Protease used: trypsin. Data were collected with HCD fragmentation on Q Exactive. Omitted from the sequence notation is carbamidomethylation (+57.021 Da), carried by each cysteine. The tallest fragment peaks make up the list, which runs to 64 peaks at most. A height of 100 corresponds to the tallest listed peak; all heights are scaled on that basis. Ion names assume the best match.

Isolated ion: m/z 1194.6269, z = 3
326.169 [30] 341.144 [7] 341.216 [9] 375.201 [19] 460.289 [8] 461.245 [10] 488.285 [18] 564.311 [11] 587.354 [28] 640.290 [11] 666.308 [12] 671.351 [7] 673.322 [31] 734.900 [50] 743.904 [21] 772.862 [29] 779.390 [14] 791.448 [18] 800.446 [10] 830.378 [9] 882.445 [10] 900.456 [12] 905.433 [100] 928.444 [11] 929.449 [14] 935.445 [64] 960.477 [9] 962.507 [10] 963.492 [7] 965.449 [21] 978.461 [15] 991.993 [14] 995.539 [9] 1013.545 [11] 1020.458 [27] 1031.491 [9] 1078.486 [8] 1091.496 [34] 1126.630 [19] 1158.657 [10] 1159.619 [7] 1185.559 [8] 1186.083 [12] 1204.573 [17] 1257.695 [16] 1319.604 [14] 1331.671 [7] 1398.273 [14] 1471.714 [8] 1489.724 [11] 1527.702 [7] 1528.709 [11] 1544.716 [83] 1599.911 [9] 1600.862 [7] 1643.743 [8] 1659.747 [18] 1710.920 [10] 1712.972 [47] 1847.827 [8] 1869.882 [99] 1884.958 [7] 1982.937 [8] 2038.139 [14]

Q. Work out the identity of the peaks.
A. 326.169 is int(PLD) | 341.144 is int(DPQ) | 341.216 is int(INL) | 375.201 is b3 | 460.289 is a4 | 488.285 is b4 | 564.311 is y4 | 587.354 is b5 | 640.290 is int(PQDIAD) | 666.308 is int(PLDPQD) | 734.900 is b13-H2O++ | 743.904 is b13++ | 772.862 is y13++ | 791.448 is b14-H2O++ | 800.446 is b14++ | 830.378 is y14++ | 905.433 is y7 | 935.445 is y16++ | 962.507 is b8 | 991.993 is y17++ | 1020.458 is y8 | 1091.496 is y9 | 1204.573 is y10 | 1257.695 is b11 | 1319.604 is y11 | 1489.724 is y26-NH3++ | 1527.702 is y13-NH3 | 1528.709 is y13-NH3 M+1 | 1544.716 is y13 | 1659.747 is y14 | 1712.972 is b15 | 1869.882 is y16 | 2038.139 is b18

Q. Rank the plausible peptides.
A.
* FINLVSCKPVVQTLLPLDPQDIADPEDEIFR (0.99)

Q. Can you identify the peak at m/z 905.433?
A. At m/z 905.433: y7, corresponding to the last 7 residues (PEDEIFR), charge 1+.

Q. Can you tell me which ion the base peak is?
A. Assignment for m/z 905.433: y7, i.e. the last 7 residues (PEDEIFR), charge 1+.